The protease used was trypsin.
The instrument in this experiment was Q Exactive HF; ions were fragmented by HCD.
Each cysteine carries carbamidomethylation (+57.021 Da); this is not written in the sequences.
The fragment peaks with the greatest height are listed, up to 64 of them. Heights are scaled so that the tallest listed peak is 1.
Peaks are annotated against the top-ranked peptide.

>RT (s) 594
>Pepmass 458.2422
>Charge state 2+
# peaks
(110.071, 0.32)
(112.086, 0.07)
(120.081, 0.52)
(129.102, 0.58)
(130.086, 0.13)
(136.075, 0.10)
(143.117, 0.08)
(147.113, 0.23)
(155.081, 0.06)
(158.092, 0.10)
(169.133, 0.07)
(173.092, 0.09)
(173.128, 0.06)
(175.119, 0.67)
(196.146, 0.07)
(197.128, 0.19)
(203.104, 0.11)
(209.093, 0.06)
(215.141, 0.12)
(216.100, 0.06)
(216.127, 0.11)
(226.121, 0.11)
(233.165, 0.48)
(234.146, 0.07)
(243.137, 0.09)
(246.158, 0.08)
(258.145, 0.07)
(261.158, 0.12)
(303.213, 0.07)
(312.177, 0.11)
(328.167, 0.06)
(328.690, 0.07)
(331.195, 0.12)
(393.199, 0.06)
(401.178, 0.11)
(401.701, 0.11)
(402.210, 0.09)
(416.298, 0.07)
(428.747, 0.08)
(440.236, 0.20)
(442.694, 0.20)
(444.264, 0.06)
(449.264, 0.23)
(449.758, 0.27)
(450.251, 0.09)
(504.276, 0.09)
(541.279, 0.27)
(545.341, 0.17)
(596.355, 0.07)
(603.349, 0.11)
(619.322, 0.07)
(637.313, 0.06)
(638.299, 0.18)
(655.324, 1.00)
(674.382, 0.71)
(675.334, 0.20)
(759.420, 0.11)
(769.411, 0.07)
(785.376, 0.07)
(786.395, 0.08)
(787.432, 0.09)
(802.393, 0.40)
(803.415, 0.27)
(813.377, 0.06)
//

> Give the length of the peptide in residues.
The peptide is 7 residues long.

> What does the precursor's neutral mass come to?
M = (m/z − 1.00728) × 2 = 914.470 Da.

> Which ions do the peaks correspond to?
175.12 [y1 +R]; 312.18 [y2 +H]; 440.24 [y3 +Q]; 541.28 [y4 +T]; 655.32 [y5 +N]; 328.17 [y5^2]; 802.39 [y6 +F]; 401.70 [y6^2]; 261.16 [b2 +LF]; 158.09 [y1-17]; 637.31 [y5-18]; 638.30 [y5-17]; 785.38 [y6-17]; 233.17 [a2]; 110.07 [immonium H]; 112.09 [immonium R-17]; 120.08 [immonium F]

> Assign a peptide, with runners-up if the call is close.
  LFNTQHR | 99%

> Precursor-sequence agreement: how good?
Error -2.6 ppm vs. calculated m/z 458.2434.